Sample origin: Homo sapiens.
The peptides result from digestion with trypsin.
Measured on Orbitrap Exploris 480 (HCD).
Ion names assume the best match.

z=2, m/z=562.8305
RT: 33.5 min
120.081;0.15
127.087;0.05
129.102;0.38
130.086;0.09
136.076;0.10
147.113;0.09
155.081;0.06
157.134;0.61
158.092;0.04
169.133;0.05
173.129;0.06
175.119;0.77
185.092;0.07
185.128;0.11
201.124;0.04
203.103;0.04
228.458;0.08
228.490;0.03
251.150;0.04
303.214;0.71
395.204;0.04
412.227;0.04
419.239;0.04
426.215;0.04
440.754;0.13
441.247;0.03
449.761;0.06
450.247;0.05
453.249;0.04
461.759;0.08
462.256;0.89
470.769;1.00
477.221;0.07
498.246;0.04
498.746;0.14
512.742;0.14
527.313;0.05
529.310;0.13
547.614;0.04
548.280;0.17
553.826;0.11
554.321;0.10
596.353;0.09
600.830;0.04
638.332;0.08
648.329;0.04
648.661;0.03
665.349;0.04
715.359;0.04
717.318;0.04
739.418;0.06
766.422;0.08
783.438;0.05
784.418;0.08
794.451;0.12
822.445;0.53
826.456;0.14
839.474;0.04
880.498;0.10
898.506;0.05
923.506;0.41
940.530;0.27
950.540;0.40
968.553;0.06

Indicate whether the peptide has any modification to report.
No, there is none to report.

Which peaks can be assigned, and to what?
y1 +R (175.119), y2 +K (303.214), y4 +PE (529.310), y8 (940.530), y8++ (470.769), y9++ +I (527.313), b2 +AI (185.128), b6 (596.353), b8 +PE (822.445), b9 +K (950.540), y1-NH3 (158.092), y6-NH3 (739.418), y7-NH3 (826.456), y8-NH3 (923.506), y8-H2O++ (461.759), y8-NH3++ (462.256), a2 (157.134), a8 (794.451), prec-H2O++ (553.826), prec-NH3++ (554.321), internal PS (185.092), internal PSAR (412.227)

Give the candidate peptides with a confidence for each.
AIPSARPEKR (98%)

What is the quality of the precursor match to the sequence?
The mass error is +0.2 ppm, as the calculated m/z is 562.8304.